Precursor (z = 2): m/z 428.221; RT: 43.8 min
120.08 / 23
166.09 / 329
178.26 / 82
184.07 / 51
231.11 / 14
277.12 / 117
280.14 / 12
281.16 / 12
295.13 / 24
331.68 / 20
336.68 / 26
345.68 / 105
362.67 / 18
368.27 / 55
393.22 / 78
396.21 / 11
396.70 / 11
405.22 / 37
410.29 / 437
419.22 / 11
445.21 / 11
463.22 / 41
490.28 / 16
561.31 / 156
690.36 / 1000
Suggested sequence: AAHLPAEF (prob. 99%)
Mods: none
Chemical formula: C40H58N10O11
Protein: Hemoglobin subunit alpha (HBA1, P69905)
Position in protein: 111-118
Taxon: Homo sapiens
Measured neutral mass: 854.427 Da
Order taken from the database: A1-H3
Annotated peaks: 166.09 is y1; 295.13 is y2; 463.22 is y4; 280.14 is b3; 393.22 is b4; 490.28 is b5; 561.31 is b6; 281.16 is b6 2+; 690.36 is b7; 345.68 is b7 2+; 277.12 is y2-H2O; 445.21 is y4-H2O; 336.68 is b7-H2O 2+; 419.22 is p-H2O 2+; 120.08 is immonium F

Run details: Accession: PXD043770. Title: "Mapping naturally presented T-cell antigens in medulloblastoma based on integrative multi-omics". Species of origin: Homo sapiens. Recorded for this sample: material: brain tumor tissue; clinical group: medulloblastoma; extract: HLA class I immunoprecipitation (W6/32). The analysis was done without digesting the sample with a protease. Fragmentation by CID; spectra measured on Orbitrap Fusion Lumos.